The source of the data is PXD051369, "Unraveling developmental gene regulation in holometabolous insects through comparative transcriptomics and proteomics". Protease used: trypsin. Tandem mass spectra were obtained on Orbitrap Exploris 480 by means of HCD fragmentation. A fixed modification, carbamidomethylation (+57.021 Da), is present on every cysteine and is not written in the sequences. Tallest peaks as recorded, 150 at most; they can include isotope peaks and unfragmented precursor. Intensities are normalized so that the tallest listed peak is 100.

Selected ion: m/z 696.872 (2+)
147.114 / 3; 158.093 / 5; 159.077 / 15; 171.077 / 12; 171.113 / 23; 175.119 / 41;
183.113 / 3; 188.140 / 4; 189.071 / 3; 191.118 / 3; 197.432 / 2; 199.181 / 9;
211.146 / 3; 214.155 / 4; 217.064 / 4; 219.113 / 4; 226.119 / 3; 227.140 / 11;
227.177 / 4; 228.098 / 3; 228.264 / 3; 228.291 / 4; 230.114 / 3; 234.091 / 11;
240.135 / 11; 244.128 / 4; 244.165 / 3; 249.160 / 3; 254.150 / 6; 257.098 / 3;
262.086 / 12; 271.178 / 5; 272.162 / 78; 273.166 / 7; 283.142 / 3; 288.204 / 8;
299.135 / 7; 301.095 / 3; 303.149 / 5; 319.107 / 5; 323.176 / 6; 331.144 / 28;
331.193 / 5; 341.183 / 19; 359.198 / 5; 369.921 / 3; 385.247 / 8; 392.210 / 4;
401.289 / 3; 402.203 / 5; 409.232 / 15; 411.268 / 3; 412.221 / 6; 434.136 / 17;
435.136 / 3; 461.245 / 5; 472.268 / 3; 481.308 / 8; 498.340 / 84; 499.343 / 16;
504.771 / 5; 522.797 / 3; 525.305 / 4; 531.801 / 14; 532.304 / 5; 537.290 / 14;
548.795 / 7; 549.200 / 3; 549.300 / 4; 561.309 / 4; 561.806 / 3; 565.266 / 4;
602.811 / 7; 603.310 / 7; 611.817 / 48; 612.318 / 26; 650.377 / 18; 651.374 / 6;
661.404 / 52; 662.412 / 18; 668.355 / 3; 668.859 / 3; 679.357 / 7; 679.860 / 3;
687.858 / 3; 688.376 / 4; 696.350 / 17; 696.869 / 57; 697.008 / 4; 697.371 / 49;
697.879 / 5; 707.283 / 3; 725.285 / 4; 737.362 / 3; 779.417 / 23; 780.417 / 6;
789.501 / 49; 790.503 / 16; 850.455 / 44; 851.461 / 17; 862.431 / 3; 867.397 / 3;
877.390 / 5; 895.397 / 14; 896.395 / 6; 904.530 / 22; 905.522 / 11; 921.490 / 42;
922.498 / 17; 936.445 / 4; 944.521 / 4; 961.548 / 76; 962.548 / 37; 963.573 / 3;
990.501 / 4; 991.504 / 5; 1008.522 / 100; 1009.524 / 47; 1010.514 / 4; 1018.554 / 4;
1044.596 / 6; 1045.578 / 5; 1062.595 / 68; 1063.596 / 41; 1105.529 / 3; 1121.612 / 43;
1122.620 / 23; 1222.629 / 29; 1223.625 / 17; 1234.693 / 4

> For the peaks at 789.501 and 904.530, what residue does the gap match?
The spacing of 115.029 matches aspartate (D), whose residue mass is 115.027.

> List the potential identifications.
GLCTGDKYPILR [99%]

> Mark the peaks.
498.340 y4 | 961.548 y8 | 1062.595 y9 | 696.869 p++ | 661.404 y5 | 697.371 p++ iso1 | 789.501 y6 | 611.817 y10++ | 1063.596 y9 iso1 | 175.119 y1 | 962.548 y8 iso1 | 1222.629 y10 | 331.144 b3 | 612.318 y10++ iso1 | 171.113 b2 | 904.530 y7 | 662.412 y5 iso1 | 434.136 int(CTGD) | 1223.625 y10 iso1 | 499.343 y4 iso1 | 790.503 y6 iso1 | 895.397 b8 | 531.801 y9++ | 262.086 int(CT) | 234.091 int(CT-CO) | 199.181 int(IL-CO) | 288.204 y2 | 603.310 y10-NH3++ | 602.811 y10-H2O++ | 896.395 b8 iso1 | 271.178 y2-NH3 | 1045.578 y9-NH3 | 303.149 a3 | 158.093 y1-NH3 | 319.107 int(CTG) | 877.390 b8-H2O | 532.304 y9++ iso1 | 244.128 int(DK) | 944.521 y8-NH3 | 227.177 int(IL) | 687.858 p-H2O++ | 401.289 y3 | 435.136 int(CTGD) iso1 | 301.095 int(CTG-H2O) | 1105.529 b10 | 522.797 y9-H2O++ | 668.355 y11++ | 211.146 int(PI) | 472.268 y8-H2O++ | 668.859 y11++ iso1
Likely interfering peptide: SAILSAAELQHPR (2+), giving 159.077 b2 | 272.162 b3 | 385.247 b4 | 409.232 y3 | 537.290 y4 | 650.377 y5 | 779.417 y6 | 850.455 y7 | 921.490 y8 | 1008.522 y9 | 1121.612 y10 | 1234.693 y11